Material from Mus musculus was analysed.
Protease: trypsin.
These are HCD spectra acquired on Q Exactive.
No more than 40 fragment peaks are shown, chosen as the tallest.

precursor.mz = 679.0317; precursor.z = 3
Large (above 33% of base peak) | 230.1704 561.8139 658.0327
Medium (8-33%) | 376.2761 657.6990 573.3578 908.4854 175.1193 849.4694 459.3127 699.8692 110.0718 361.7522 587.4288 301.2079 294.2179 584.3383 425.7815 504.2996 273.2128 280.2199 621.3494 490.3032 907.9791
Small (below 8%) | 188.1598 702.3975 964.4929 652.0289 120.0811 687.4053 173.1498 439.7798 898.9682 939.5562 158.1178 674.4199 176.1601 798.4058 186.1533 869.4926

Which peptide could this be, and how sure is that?
1. [TMT6plex]-K[TMT6plex]YQEDFENM[Oxidation]K[TMT6plex]	very strong

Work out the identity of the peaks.
376.28 → y1
587.43 → b1
294.22 → b1++
439.78 → b3++
504.30 → b4++
561.81 → b5++
699.87 → b7++
459.31 → y2-CH4SO
573.36 → y3-CH4SO
702.40 → y4-CH4SO
849.47 → y5-CH4SO
964.49 → y6-CH4SO
657.70 → parent-CH4SO+++
120.08 → F immonium
230.17 → cleaved tag
658.03 → parent-CH4SO+++ isotope